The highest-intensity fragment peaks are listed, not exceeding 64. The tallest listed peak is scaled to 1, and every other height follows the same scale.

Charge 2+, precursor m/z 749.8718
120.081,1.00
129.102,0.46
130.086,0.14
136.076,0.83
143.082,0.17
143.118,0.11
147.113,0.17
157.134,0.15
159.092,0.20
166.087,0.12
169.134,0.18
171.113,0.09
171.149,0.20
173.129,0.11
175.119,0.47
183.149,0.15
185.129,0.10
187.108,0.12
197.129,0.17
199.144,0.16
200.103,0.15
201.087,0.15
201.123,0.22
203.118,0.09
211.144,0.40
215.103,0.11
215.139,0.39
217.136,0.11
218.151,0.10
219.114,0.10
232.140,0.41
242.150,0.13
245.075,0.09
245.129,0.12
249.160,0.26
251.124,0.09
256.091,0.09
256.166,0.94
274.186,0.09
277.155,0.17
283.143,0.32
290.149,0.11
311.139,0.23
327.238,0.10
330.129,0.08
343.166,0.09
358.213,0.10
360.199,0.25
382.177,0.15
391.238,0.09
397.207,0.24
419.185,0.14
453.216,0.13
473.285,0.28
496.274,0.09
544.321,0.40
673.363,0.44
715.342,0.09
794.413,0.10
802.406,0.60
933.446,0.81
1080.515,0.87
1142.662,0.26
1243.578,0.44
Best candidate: AAIYFMEEALQGR (99%)
Modified residues: none
Theoretical neutral mass: 1497.7286 Da
Mass error: +0.3 ppm
Intensity explained: 60%
Bonds covered: 11 of 12
Precursor neutral mass: 1497.729 Da
Order taken from the database: none
Identified fragments: 120.08 [F immonium] | 136.08 [Y immonium] | 143.08 [b2] | 157.13 [internal AI-CO] | 175.12 [y1] | 185.13 [internal AI] | 201.09 [internal EA] | 232.14 [y2] | 242.15 [internal LQ] | 249.16 [internal IY-CO] | 256.17 [b3] | 277.16 [internal IY] | 283.14 [internal YF-CO] | 311.14 [internal YF] | 330.13 [internal EEA] | 360.20 [y3] | 473.29 [y4] | 544.32 [y5] | 673.36 [y6] | 802.41 [y7] | 933.45 [y8] | 1080.52 [y9] | 1243.58 [y10]

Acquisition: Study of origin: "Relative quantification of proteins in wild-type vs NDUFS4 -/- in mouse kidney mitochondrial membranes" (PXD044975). Organism(s): Mus musculus. Conditions of this sample: material: kidney mitochondrial membranes; genotype: wild type; health: healthy; time: age 4-5 weeks. The digestion used trypsin. How were the spectra acquired? On Q Exactive HF, using HCD.